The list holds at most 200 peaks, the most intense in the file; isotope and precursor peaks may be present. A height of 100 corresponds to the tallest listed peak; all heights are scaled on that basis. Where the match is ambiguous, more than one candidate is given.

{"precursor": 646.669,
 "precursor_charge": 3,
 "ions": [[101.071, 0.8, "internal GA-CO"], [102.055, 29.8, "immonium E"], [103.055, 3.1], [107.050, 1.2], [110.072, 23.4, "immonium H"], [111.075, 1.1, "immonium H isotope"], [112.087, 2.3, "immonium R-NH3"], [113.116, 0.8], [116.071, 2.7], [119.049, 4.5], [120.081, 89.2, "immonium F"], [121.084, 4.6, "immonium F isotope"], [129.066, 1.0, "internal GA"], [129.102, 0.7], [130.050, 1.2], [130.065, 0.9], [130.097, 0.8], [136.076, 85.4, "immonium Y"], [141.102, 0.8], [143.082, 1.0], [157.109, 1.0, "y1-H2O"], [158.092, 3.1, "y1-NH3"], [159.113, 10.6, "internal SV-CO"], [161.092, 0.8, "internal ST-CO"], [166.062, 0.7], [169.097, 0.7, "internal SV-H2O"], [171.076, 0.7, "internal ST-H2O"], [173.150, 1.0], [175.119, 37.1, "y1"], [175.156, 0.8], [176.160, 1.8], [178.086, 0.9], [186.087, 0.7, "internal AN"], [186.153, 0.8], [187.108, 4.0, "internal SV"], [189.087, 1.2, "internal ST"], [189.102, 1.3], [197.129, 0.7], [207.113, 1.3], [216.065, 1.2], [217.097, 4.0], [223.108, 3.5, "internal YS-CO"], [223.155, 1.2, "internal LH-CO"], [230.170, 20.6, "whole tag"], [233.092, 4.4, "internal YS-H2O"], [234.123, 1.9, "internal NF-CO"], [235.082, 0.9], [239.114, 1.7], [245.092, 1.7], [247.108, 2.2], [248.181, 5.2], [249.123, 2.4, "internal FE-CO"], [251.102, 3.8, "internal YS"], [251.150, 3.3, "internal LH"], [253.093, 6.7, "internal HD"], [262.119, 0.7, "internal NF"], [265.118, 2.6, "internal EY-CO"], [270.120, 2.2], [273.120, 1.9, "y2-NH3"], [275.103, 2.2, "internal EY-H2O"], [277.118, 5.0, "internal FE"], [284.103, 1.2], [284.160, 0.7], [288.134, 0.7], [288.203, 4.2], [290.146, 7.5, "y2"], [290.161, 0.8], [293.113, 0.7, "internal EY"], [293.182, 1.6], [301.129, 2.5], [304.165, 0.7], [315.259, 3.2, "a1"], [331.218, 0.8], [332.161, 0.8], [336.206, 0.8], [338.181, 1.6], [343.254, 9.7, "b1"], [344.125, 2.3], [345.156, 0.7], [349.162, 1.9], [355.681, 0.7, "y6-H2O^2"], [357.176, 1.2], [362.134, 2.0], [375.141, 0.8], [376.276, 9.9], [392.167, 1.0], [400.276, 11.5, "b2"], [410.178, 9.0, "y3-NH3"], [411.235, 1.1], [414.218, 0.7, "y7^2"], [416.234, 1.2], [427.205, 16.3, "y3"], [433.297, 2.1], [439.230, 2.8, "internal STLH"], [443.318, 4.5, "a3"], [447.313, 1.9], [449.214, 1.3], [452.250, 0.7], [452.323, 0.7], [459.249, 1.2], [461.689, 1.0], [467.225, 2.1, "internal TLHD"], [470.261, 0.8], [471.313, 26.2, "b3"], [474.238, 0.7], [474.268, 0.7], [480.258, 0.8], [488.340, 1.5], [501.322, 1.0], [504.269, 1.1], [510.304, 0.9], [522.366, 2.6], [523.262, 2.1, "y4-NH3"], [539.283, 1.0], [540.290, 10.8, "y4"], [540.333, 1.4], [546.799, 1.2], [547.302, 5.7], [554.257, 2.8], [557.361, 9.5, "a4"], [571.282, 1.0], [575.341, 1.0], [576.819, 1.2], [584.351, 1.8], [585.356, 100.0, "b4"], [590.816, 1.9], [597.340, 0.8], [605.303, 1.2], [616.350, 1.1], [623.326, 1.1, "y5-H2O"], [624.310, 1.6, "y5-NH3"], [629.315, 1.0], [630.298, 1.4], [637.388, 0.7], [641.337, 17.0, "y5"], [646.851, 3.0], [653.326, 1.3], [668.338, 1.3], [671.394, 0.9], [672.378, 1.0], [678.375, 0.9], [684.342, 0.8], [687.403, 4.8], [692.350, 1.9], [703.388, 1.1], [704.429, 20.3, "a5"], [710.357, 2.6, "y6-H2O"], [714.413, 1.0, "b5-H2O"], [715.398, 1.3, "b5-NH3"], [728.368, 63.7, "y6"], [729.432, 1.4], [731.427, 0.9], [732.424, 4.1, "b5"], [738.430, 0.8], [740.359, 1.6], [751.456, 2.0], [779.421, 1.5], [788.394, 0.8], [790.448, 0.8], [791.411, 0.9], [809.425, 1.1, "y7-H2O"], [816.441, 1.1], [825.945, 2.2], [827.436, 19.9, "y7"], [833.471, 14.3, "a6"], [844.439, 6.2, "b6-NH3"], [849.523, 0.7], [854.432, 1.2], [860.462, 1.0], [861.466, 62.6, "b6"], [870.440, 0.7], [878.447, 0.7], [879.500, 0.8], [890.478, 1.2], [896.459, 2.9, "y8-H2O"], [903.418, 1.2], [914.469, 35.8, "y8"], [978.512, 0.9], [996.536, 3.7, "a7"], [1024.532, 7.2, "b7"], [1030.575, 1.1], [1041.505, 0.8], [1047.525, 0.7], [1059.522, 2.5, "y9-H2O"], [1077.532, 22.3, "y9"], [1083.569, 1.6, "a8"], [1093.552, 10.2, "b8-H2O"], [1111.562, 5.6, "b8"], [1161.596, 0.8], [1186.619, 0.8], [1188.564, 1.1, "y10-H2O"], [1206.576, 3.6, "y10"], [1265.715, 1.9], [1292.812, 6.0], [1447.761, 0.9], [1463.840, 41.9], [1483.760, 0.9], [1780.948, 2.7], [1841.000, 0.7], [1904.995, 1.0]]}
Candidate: [TMT6plex]-LGANFEYSVSTLHDR
Posterior probability: 99%
Modifications: a TMT 6/10/11-plex tag on the N-terminus | Calculated monoisotopic mass: 1936.9846 Da | Bonds covered: 14 of 14 | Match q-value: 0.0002 | Order not shown by the fragments: none

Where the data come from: Species: Staphylococcus aureus. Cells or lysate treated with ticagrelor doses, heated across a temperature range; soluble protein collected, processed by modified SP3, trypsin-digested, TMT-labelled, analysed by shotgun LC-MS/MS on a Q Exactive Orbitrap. Conditions of this sample: tmt mix: ticagrelor doses and temperatures (2D thermal proteome profiling). Enzyme: trypsin. Note that the instrument was Q Exactive.